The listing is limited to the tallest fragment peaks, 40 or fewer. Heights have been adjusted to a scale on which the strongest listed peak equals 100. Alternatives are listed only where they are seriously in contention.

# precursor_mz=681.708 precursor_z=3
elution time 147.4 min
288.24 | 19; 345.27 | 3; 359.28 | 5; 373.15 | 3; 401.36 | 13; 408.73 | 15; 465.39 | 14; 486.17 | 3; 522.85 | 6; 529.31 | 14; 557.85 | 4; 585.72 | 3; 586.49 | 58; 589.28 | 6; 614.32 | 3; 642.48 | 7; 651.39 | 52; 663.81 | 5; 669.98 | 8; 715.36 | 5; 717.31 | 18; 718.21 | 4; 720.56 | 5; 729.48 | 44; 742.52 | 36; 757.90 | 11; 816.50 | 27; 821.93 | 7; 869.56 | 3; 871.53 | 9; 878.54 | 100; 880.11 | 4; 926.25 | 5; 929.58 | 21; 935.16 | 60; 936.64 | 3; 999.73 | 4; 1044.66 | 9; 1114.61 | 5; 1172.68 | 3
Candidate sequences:
* (+229.16)-DPFQVLDQEGVGQLIR, probability 0.99
PTMs: a TMT 6/10/11-plex tag on the N-terminus | Formula: C88[13C]4H148N23[15N]O28 | Calculated mass: 2042.0999 Da | Intensity explained: 94% | Backbone bonds with an ion: 13 of 15 | Protein match: Pyruvate, phosphate dikinase (PPDK, A0SNX6) | Position in protein: 794-809 | Organism: Paratrimastix pyriformis | Precursor neutral mass: 2042.102 Da
Annotated peaks: 878.54 b14^2; 935.16 b15^2; 586.49 y5; 651.39 b9^2; 729.48 b11^2; 742.52 y7; 816.50 b5; 929.58 b6; 288.24 y2; 717.31 b4; 408.73 b5^2; 465.39 b6^2; 529.31 y4; 401.36 y3; 757.90 b12^2; 1044.66 b7; 871.53 y8; 821.93 b13^2; 642.48 b9-H2O^2; 589.28 b3; 926.25 b15-H2O^2; 1114.61 y10; 663.81 y12^2; 720.56 b11-H2O^2; 557.85 y10^2; 999.73 y9; 718.21 b4 isotope; 345.27 b1; 1172.68 b8; 869.56 b14-H2O^2; 614.32 y11^2

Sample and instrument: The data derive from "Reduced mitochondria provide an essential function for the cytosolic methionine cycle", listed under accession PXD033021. Sample: Paratrimastix pyriformis. Recorded for this sample: material: cells; tmt channels: differential centrifugation subcellular fractions (LOPIT). Enzymatic digestion was performed using trypsin. Acquisition details: instrument Orbitrap Fusion, fragmentation CID. The fragment scans are low resolution (about ±0.5 m/z).